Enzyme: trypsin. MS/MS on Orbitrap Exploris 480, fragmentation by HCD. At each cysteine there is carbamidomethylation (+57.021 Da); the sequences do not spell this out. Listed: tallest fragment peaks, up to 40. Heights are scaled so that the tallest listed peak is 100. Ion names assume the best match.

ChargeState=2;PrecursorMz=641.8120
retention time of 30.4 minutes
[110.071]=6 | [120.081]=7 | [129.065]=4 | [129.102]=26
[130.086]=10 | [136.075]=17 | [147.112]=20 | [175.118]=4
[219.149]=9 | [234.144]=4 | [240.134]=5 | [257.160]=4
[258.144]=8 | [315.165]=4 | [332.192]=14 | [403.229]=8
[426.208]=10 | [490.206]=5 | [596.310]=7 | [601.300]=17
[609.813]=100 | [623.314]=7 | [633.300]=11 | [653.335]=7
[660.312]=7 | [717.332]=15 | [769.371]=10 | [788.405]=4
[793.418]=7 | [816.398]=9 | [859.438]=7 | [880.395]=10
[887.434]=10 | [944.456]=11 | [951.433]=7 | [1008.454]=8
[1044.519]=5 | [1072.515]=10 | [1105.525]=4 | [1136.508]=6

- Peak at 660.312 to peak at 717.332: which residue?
  The separation is 57.020, consistent with glycine (G) at residue mass 57.021.

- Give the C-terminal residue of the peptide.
  Lysine, written K.

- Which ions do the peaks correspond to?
  y1	147.112
y3	332.192
y4	403.229
y6	623.314
y8	793.418
b4	490.206
b6	660.312
b7	717.332
b8	880.395
b9	951.433
b10	1008.454
b11	1136.508
y1-H2O	129.102
y1-NH3	130.086
y2-H2O	257.160
y2-NH3	258.144
y3-NH3	315.165
b4-CH4SO	426.208
b6-CH4SO	596.310
b7-CH4SO	653.335
b8-CH4SO	816.398
b9-CH4SO	887.434
b10-CH4SO	944.456
b11-CH4SO	1072.515
p-CH4SO++	609.813
p-NH3++	633.300
immonium Y	136.075

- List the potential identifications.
  #1 RM(ox)ADAVGYAGQK, 0.99

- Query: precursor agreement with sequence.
  The error is -3.2 ppm, given a calculated m/z of 641.8141.

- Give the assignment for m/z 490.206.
  Assignment for m/z 490.206: b4, i.e. the first 4 residues (RMAD), charge 1+.

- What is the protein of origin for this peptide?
  Oleosin S2-2 (S2, C3S7F1, Brassica napus), residues 143 to 154; the same sequence is also encoded elsewhere (other genes: 15).